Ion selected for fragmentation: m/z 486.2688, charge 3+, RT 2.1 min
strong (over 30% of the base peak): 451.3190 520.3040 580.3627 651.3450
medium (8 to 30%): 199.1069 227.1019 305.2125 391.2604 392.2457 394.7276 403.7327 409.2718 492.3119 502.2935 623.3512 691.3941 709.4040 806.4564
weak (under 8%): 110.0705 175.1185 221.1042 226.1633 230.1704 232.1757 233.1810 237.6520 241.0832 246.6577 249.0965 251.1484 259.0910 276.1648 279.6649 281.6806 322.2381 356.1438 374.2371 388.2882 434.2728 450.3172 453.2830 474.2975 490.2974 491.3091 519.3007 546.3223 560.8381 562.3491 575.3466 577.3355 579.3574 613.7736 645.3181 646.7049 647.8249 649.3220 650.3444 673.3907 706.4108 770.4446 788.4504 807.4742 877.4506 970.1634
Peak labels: 451.3190 -> y1, 226.1633 -> y1^2, 580.3627 -> y2, 709.4040 -> y3, 806.4564 -> y4, 403.7327 -> y4^2, 392.2457 -> b1, 520.3040 -> b2, 651.3450 -> b3, 562.3491 -> y2-18, 281.6806 -> y2-18^2, 691.3941 -> y3-18, 788.4504 -> y4-18, 394.7276 -> y4-18^2, 502.2935 -> b2-18, 492.3119 -> a2, 623.3512 -> a3, 199.1069 -> int. PE-28, 227.1019 -> int. PE, 241.0832 -> int. EE-18, 259.0910 -> int. EE, 356.1438 -> int. PEE, 305.2125 -> intact tag
Peptide call: [+304.2071]-SQMPEEK[+304.2071] 0.99
Elemental formula: C50[13C]14H107N11[15N]4O20S
Monoisotopic mass: 1455.7889 Da
Intensity explained: 81%
Bonds covered: 6 of 6
Protein match: Plasma membrane calcium-transporting ATPase 2 (ATP2B2, Q01814)
Neutral mass: 1455.785 Da

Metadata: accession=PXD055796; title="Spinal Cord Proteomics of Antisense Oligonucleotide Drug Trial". Source organism: Homo sapiens. Protease: trypsin. Recorded with HCD fragmentation (instrument: Orbitrap Astral).